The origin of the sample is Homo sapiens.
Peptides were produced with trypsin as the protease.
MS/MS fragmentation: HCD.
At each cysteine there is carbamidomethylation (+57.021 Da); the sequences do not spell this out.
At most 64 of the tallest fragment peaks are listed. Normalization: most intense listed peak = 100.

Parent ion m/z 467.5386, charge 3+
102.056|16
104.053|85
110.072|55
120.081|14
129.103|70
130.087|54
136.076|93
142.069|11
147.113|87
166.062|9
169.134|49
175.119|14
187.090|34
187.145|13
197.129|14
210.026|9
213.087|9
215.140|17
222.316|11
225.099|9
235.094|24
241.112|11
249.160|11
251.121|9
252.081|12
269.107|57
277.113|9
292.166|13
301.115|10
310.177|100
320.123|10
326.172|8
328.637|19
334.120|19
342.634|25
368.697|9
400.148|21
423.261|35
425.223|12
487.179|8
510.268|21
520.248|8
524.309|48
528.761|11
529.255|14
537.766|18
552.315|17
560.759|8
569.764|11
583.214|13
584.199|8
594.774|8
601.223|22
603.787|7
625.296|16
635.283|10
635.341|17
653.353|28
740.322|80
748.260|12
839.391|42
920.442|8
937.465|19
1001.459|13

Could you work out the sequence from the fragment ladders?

The precursor appears at m/z 467.5386 with charge 3+; its neutral mass is 1399.594 Da.

The y series goes from the C-terminus, and its starting value is water plus a proton (19.018):
y1 147.113: +128.095 = K
y2 310.177: +163.064 = Y
y3 423.261: +113.084 = L/I
y4 524.309: +101.048 = T
y5 653.353: +129.044 = E
y? 1001.459: +348.106 = unidentified residues
Last y ion to MH+: 399.14 = unidentified residues

b-ion ladder, read starting at the N-terminus, from a single proton (1.007):
b? 400.148: +399.141 = unidentified residues
b? 487.179: +87.031 = S
b? 601.223: +114.044 = N
b? 748.260: +147.037 = M(+15.99)

The steps fix <gap 399.141>SNM(ox)ETLYK, where a mass stands for residues that they leave open. L is written for L/I.

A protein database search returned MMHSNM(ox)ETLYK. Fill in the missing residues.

- MMH: calculated 399.140, observed 399.141
Its calculated mass is 1399.593 Da, and the precursor gives 1399.594.

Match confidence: almost certain, 99%
Fragment matches: [(102.06, "Imm-E"), (104.05, "Imm-M"), (110.07, "Imm-H"), (129.10, "y1-H2O"), (130.09, "y1-NH3"), (136.08, "Imm-Y"), (147.11, "y1"), (187.15, "internal TL-CO"), (197.13, "internal TL-H2O"), (215.14, "internal TL"), (225.10, "internal HS"), (235.09, "a2"), (241.11, "internal MH-CO"), (269.11, "internal MH"), (292.17, "y2-H2O"), (301.12, "b5++"), (310.18, "y2"), (400.15, "b3"), (423.26, "y3"), (487.18, "b4"), (524.31, "y4"), (537.77, "y9-CH4SO++"), (560.76, "y9-H2O++"), (569.76, "y9++"), (583.21, "b5-H2O"), (584.20, "b5-NH3"), (601.22, "b5"), (635.28, "y10++"), (635.34, "y5-H2O"), (653.35, "y5"), (748.26, "b6"), (937.47, "y8-CH4SO"), (1001.46, "y8")]